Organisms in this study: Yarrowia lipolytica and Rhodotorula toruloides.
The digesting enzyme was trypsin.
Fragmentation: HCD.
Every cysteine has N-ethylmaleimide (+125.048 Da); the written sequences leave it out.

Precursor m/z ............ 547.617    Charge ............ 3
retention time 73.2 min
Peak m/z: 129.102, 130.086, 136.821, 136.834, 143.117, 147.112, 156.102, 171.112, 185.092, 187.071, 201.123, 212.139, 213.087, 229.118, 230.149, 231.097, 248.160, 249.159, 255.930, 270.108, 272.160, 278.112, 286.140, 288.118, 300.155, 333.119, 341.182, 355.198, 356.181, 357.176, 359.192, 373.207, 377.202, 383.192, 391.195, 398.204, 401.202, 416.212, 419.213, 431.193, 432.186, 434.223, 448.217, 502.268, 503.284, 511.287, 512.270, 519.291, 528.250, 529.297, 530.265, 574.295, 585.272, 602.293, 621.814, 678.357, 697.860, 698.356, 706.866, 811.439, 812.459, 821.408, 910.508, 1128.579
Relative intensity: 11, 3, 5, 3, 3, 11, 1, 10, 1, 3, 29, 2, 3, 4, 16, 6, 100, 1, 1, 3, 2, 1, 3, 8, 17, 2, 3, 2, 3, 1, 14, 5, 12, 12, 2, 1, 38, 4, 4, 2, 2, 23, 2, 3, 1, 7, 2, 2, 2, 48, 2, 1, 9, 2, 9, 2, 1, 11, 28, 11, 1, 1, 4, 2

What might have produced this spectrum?
DIGLNW[+31.9898]VILGHSER (fairly high, 90%)

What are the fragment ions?
201.123 → a2
229.118 → b2
286.140 → b3
391.195 → y3
432.186 → int. NW[+31.9898]V
528.250 → y4
585.272 → y5
621.814 → y10^2+
678.357 → y11^2+
697.860 → y12-H2O^2+
698.356 → y6
706.866 → y12^2+
811.439 → y7
910.508 → y8
1128.579 → y9